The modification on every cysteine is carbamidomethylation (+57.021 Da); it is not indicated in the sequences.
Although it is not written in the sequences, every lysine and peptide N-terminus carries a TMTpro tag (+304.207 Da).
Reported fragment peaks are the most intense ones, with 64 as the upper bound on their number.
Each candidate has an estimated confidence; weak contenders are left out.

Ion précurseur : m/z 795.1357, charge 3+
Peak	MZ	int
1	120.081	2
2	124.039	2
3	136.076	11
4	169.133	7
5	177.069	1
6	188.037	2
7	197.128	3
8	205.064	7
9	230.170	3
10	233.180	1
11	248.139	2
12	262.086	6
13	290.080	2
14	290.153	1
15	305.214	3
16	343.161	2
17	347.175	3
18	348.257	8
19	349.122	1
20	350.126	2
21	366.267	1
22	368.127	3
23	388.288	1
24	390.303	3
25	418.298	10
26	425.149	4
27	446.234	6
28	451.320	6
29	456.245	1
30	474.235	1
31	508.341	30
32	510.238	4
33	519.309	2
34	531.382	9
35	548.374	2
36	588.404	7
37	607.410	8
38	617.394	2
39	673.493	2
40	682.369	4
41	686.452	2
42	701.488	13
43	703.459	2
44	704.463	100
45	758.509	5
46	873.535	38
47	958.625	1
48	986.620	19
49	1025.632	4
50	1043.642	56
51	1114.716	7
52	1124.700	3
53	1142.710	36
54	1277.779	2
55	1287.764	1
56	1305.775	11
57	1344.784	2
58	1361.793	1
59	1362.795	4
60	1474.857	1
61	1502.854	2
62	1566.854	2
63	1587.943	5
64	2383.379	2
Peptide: ILGLGDLGVYGM(+15.99)GIPVGK [0.99]
Modifications: oxidation on M12 | Elemental formula: C97[13C]14H185N21[15N]4O29S | Monoisotopic mass: 2382.3842 Da | Error: +0.5 ppm | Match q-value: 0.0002 | From protein: Malic enzyme (Me2, A0A0G2K502) | Position in protein: 180-197 | Organism: Rattus norvegicus
Peaks accounted for:
  136.076 immonium Y
  169.133 int. PV-CO
  177.069 int. GM(+15.99)-CO
  197.128 int. PV
  205.064 int. GM(+15.99)
  262.086 int. GM(+15.99)G
  305.214 intact tag
  343.161 int. GLGD
  368.127 int. YGM(+15.99)
  390.303 a1
  418.298 b1
  425.149 int. YGM(+15.99)G
  451.320 y1
  508.341 y2
  531.382 b2
  588.404 b3
  607.410 y3
  673.493 a4
  686.452 y4-H2O
  701.488 b4
  704.463 y4
  758.509 b5
  873.535 b6
  958.625 a7
  986.620 b7
  1025.632 b8-H2O
  1043.642 b8
  1114.716 a9
  1124.700 b9-H2O
  1142.710 b9
  1277.779 a10
  1287.764 b10-H2O
  1305.775 b10
  1344.784 b11-H2O
  1362.795 b11
  1502.854 b13-CH4SO
  1566.854 b13
  2383.379 precursor

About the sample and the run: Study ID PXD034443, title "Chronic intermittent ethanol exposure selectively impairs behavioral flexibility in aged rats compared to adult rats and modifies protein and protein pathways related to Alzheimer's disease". The analysed material came from Rattus norvegicus. Conditions of this sample: material: hippocampus; time: aged (70 weeks old at start); tmt mix: ethanol gavage and water gavage rats; fraction: 20. The protein sample was treated with trypsin for digestion. Recorded on Q Exactive HF.